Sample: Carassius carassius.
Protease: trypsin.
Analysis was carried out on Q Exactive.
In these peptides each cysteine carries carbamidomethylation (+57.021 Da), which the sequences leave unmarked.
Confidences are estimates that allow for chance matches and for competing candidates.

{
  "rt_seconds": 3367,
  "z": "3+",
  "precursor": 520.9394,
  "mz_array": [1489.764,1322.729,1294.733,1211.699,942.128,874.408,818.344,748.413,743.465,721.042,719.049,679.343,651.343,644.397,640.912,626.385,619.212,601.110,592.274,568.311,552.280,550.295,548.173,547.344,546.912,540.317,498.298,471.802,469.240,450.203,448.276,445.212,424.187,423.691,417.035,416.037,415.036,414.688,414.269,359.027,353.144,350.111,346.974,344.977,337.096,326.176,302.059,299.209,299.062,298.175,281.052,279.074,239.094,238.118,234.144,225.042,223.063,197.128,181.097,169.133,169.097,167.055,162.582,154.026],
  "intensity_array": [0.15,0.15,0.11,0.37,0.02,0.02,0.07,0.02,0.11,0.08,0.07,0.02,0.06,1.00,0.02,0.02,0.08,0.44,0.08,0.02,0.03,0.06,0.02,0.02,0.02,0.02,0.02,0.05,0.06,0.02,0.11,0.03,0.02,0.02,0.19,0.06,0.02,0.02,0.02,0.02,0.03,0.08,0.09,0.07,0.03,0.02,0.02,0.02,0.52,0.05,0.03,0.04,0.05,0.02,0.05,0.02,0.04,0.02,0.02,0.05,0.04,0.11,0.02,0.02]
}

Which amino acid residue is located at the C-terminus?
K, that is, lysine.

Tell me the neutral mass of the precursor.
The calculation (m/z − 1.00728) × 3 returns 1559.796 Da.

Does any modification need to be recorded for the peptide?
Yes, the following: phosphorylation on T3.

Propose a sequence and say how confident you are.
1. APT[+79.9663]PGDAKVPVTLSK - 0.99

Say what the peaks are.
{"234.144": "y2", "448.276": "y4", "547.344": "y5", "644.397": "y6", "743.465": "y7", "471.802": "y9^2", "1211.699": "y12", "1489.764": "y14", "169.097": "b2", "350.111": "b3", "619.212": "b6", "818.344": "b8", "626.385": "y6-H2O", "1294.733": "y13-H3PO4", "592.274": "b7-H3PO4", "450.203": "b9-H2O^2", "169.133": "internal-VP-CO", "197.128": "internal-VP", "279.074": "internal-PT[+79.9663]", "298.175": "internal-PVT", "299.209": "internal-AKV", "469.240": "internal-PGDAK", "548.173": "internal-PT[+79.9663]PGD", "568.311": "internal-PGDAKV"}

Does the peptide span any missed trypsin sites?
It contains 1, located after K8.